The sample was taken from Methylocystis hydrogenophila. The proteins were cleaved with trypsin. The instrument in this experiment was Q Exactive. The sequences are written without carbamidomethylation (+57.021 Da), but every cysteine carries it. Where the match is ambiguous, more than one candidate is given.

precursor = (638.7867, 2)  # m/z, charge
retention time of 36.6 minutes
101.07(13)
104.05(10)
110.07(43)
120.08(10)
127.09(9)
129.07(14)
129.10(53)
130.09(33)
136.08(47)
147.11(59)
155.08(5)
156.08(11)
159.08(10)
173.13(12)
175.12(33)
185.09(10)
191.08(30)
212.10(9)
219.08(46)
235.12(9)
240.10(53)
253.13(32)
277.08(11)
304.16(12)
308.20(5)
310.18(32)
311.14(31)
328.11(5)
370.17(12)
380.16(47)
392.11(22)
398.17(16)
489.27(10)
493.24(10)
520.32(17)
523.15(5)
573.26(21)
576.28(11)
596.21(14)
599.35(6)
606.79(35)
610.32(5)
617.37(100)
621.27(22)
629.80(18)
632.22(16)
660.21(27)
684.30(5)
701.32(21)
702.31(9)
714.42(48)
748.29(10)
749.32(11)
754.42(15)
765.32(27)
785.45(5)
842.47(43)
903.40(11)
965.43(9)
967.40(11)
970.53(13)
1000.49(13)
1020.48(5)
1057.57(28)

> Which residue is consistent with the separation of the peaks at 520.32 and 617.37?
It works out to 97.05, which fits proline (P) (residue mass 97.05).

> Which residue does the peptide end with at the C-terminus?
Lysine, written K.

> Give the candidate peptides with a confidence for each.
M[Oxidation]EDMHPPLYK
Confidence in the match: 0.99

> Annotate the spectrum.
imm(M) 104.05 | imm(H) 110.07 | y1-H2O+ 129.10 | y1-NH3+ 130.09 | imm(Y) 136.08 | y1+ 147.11 | b2+ 277.08 | int(PPL) 308.20 | y2+ 310.18 | b3-CH4SO+ 328.11 | b3+ 392.11 | y4+ 520.32 | b4+ 523.15 | b5-CH4SO+ 596.21 | p-CH4SO++ 606.79 | y5+ 617.37 | a5+ 632.22 | b5+ 660.21 | y6+ 754.42 | b8+ 967.40 | y8+ 1000.49

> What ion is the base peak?
The peak at m/z 617.37 is assigned to y5+, which represents the last 5 residues (PPLYK), charge 1+.